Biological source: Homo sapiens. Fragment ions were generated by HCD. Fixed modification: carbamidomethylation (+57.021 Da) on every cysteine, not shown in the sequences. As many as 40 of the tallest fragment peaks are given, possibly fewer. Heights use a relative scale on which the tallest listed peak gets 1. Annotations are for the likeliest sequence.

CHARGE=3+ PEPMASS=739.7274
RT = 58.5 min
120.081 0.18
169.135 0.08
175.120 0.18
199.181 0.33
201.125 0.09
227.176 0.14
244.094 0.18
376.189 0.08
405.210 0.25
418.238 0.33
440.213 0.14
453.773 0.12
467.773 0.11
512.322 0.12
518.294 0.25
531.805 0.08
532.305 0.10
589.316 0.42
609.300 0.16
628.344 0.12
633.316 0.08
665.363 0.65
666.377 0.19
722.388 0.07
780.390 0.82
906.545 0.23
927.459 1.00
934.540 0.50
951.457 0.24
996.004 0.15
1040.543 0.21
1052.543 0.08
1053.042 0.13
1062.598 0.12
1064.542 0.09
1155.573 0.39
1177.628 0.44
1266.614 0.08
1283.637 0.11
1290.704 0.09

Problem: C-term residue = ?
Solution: R, that is, arginine.

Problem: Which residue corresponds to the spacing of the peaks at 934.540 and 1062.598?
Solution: The observed gap, 128.058, agrees with the residue mass of glutamine (Q), 128.059.

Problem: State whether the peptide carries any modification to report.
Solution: The answer is no.

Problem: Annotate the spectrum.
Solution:
m/z 120.081: F immonium
m/z 175.120: y1
m/z 199.181: a2
m/z 227.176: b2
m/z 244.094: internal-QD
m/z 376.189: internal-DLF
m/z 405.210: y3
m/z 418.238: b7 2+
m/z 440.213: internal-PVQD
m/z 467.773: b8 2+
m/z 512.322: b4
m/z 518.294: y4
m/z 531.805: b9 2+
m/z 532.305: b9 2+ isotope
m/z 589.316: b10 2+
m/z 633.316: y10-H2O 2+
m/z 665.363: y5
m/z 780.390: y6
m/z 906.545: a8
m/z 927.459: y7
m/z 934.540: b8
m/z 996.004: y16 2+
m/z 1040.543: y8
m/z 1052.543: y17 2+
m/z 1053.042: y17 2+ isotope
m/z 1062.598: b9
m/z 1155.573: y9
m/z 1177.628: b10
m/z 1266.614: y10-NH3
m/z 1283.637: y10
m/z 1290.704: b11

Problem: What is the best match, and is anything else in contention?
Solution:
#1 ILERPEPVQDLFDFITER, very high, 99%

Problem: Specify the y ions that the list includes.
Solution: y1, y3, y4, y5, y6, y7, y8, y9, y10, y16 and y17.

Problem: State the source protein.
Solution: Serine/threonine-protein kinase pim-1 (PIM1, P11309), residues 119 to 136.